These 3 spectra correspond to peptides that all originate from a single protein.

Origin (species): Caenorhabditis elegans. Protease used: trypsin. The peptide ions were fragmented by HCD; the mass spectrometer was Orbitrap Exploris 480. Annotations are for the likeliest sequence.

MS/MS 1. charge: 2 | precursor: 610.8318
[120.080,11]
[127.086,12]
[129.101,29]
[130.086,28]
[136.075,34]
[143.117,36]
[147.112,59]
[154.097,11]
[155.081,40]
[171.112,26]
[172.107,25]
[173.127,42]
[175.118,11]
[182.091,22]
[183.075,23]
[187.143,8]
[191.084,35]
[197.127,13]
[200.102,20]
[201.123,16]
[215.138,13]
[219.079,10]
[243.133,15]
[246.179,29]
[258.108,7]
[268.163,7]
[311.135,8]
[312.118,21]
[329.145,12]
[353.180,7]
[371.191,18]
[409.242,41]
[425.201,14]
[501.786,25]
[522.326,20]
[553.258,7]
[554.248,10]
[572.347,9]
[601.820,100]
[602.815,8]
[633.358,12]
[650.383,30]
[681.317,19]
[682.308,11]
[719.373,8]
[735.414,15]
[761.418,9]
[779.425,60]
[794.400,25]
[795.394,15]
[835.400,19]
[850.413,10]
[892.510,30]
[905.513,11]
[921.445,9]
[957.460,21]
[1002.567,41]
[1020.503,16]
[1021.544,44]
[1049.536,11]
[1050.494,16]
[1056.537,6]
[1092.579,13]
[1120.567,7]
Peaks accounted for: [(147.11, "y1 +K"), (246.18, "y2 +V"), (409.24, "y3 +Y"), (522.33, "y4 +I"), (650.38, "y5 +Q"), (779.43, "y6 +E"), (892.51, "y7 +L"), (1021.54, "y8 +E"), (1092.58, "y9 +A"), (200.10, "b2 +QA"), (329.15, "b3 +E"), (129.10, "y1-H2O"), (130.09, "y1-NH3"), (633.36, "y5-NH3"), (761.42, "y6-H2O"), (182.09, "b2-H2O"), (183.08, "b2-NH3"), (311.14, "b3-H2O"), (312.12, "b3-NH3"), (425.20, "b4-NH3"), (553.26, "b5-H2O"), (554.25, "b5-NH3"), (681.32, "b6-H2O"), (794.40, "b7-H2O"), (957.46, "b8-H2O"), (1056.54, "b9-H2O"), (172.11, "a2"), (601.82, "precursor-H2O 2+"), (215.14, "internal EL-CO"), (243.13, "internal EL"), (258.11, "internal EQ"), (353.18, "internal LEQ-H2O"), (371.19, "internal LEQ"), (136.08, "imm Y")]
Assignment: QAELEQIYVK, 99%

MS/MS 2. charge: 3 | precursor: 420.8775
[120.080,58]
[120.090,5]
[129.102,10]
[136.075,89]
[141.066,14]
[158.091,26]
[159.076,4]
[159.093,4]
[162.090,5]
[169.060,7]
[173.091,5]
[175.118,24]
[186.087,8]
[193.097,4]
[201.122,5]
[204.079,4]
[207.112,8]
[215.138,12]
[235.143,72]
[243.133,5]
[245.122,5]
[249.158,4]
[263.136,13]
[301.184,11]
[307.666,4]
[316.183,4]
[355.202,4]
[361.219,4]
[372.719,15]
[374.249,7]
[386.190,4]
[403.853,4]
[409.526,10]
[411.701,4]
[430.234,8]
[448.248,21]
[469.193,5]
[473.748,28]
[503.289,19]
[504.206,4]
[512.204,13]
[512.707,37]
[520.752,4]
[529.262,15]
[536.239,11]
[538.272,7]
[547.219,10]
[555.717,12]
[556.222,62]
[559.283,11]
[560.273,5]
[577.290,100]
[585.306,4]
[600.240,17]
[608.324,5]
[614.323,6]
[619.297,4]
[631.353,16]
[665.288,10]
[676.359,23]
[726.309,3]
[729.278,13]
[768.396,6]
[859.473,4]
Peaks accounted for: [(175.12, "y1 +R"), (374.25, "y3 +AK"), (503.29, "y4 +E"), (631.35, "y5 +Q"), (316.18, "y5 2+"), (372.72, "y6 2+ +L"), (859.47, "y7 +D"), (430.23, "y7 2+"), (473.75, "y8 2+ +S"), (538.27, "y9 2+ +E"), (186.09, "b2 +NA"), (614.32, "y5-NH3"), (307.67, "y5-NH3 2+"), (529.26, "y9-H2O 2+"), (169.06, "b2-NH3"), (158.09, "a2"), (159.09, "a2 13C")]
Assignment: NAESDLQEAKR, 99%

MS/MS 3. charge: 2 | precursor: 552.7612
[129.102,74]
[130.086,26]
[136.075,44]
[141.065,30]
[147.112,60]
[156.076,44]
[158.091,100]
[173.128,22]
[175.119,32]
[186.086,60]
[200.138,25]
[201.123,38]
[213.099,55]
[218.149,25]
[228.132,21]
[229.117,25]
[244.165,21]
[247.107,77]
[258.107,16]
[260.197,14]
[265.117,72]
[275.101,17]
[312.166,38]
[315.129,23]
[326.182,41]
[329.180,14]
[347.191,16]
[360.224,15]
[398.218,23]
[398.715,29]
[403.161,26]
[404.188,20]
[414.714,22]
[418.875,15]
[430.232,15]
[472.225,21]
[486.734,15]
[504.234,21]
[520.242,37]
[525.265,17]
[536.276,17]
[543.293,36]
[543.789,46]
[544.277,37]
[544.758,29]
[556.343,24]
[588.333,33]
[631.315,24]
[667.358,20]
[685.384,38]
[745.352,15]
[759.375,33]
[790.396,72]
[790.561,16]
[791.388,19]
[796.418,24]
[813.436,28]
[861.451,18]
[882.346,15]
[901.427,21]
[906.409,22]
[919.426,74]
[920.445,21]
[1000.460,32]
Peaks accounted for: [(147.11, "y1 +K"), (218.15, "y2 +A"), (347.19, "y3 +E"), (588.33, "y5 +LQ"), (790.40, "y7 +SD"), (919.43, "y8 +E"), (186.09, "b2 +NA"), (315.13, "b3 +E"), (129.10, "y1-H2O"), (130.09, "y1-NH3"), (200.14, "y2-H2O"), (201.12, "y2-NH3"), (329.18, "y3-H2O"), (901.43, "y8-H2O"), (486.73, "y9-H2O 2+"), (158.09, "a2")]
Assignment: NAESDLQEAK, 99%

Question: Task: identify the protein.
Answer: DUF4476 domain-containing protein (CELE_R148.3, Q8ITY8).

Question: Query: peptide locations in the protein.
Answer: QAELEQIYVK (684-693), NAESDLQEAK (838-847), NAESDLQEAKR (838-848).

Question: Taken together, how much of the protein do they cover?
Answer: Coverage = 21/1130 residues = 2%.